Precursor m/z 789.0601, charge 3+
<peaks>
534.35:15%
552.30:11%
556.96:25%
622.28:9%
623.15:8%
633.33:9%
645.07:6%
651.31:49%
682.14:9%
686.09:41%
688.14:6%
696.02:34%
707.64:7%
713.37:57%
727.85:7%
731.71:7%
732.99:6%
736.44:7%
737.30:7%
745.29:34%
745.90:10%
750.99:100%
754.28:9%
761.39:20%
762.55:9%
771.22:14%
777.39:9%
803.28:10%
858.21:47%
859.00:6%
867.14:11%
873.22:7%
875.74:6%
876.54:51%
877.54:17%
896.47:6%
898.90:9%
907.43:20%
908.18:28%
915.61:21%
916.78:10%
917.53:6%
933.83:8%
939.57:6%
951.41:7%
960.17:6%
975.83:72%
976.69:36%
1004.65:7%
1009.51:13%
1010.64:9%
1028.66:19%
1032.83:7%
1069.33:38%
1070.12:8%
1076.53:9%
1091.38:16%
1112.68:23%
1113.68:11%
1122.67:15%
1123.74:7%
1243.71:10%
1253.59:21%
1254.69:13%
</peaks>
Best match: DIGEHVMNLLMHVDQVSYVR[+10.0083], probability 99%
Mods: a heavy SILAC label on R20; Formula: C96[13C]6H163N25[15N]4O31S2; Monoisotopic mass: 2364.1594 Da; Precursor mass error: -0.4 ppm; Protein match: Transcriptional repressor NrdR (nrdR, A6QHL9); Order not shown by the fragments: G3-H5, M7-N8, Y18-V19
Fragment assignments: {"534.35": "y4", "633.33": "y5 +V", "761.39": "y6 +Q", "876.54": "y7 +D", "1112.68": "y9 +HV", "556.96": "y9++", "1243.71": "y10 +M", "622.28": "y10++", "858.21": "y14++", "1069.33": "y18++", "713.37": "y18+++", "750.99": "y19+++ +I", "552.30": "b5", "896.47": "b8 +VMN", "1009.51": "b9 +L", "1122.67": "b10 +L", "1253.59": "b11 +M", "696.02": "b12++ +H", "745.29": "b13++ +V", "803.28": "b14++ +D", "867.14": "b15++ +Q", "960.17": "b17++ +VS", "1091.38": "b19++ +YV", "736.44": "b13-H2O++", "651.31": "b6 or y16+++", "907.43": "y15++ or b16-H2O++", "975.83": "y16++ or y8", "762.55": "y6 isotope", "877.54": "y7 isotope", "1010.64": "b9 isotope", "1113.68": "y9 isotope", "1123.74": "b10 isotope", "1254.69": "b11 isotope"}

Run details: Sample origin: Staphylococcus aureus subsp. aureus str. Newman. The peptides result from digestion with trypsin. Fragmentation technique: CID. Fragment tolerance: 0.5 m/z.